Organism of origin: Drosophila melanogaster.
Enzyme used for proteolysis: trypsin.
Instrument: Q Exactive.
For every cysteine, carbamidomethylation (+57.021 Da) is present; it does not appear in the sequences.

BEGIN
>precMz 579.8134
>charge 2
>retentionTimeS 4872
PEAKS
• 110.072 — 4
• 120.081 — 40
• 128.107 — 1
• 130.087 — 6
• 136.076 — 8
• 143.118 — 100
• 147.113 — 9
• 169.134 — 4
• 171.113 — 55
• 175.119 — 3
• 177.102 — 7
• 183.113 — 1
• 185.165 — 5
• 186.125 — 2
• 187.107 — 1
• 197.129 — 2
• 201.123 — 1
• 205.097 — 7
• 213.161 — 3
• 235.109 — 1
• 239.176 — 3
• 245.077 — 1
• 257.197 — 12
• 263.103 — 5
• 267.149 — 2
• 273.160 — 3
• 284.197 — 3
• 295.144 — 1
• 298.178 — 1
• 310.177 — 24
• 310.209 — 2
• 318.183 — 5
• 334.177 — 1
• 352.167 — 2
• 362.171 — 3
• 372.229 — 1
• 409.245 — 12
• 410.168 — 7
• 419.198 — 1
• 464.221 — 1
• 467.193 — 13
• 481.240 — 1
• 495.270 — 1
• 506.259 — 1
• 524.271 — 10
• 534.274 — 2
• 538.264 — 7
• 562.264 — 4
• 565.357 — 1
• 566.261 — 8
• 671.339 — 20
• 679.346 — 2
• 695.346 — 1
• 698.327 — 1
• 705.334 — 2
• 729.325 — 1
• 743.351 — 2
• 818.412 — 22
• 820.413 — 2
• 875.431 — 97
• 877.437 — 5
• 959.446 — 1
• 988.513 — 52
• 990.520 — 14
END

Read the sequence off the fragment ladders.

Given a precursor m/z of 579.8134 and a charge of 2+, the neutral mass equals 1157.612 Da.

From a start of water plus a proton (19.018), the y ions read from the C-terminal end:
y1 147.113: +128.095 = K
y2 310.177: +163.064 = Y
y3 409.245: +99.068 = V
y4 524.271: +115.026 = D
y5 671.339: +147.068 = F
y6 818.412: +147.073 = F
y7 875.431: +57.019 = G
y8 988.513: +113.082 = L/I
Going from the last y ion to the whole peptide (MH+): 170.11 = a gap (could be A + V, or G + L/I, in either order)

For the b series, read from the N-terminus and start from a proton (1.007):
b2 171.113: +170.106 = a gap (could be A + V, or G + L/I, in either order)
b3 284.197: +113.084 = L/I

So far the sequence reads (170.106 Da)LGFFDVYK, with masses in place of the unread parts. Leu and Ile weigh the same, so both are written L.

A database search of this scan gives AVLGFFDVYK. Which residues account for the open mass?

- AV: calculated 170.106, observed 170.106
Peptide mass: 1157.612 Da (calculated).

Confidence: 0.99
Assignments: 147.113 (y1); 310.177 (y2); 409.245 (y3); 524.271 (y4); 671.339 (y5); 818.412 (y6); 875.431 (y7); 988.513 (y8); 171.113 (b2); 284.197 (b3); 130.087 (y1-17); 506.259 (y4-18); 143.118 (a2); 177.102 (int. GF-28); 185.165 (int. VL-28); 205.097 (int. GF); 213.161 (int. VL); 235.109 (int. FD-28); 263.103 (int. FD); 267.149 (int. FF-28); 295.144 (int. FF); 318.183 (int. LGF); 352.167 (int. GFF); 362.171 (int. FDV); 410.168 (int. FFD); 467.193 (int. GFFD); 120.081 (immonium F); 136.076 (immonium Y)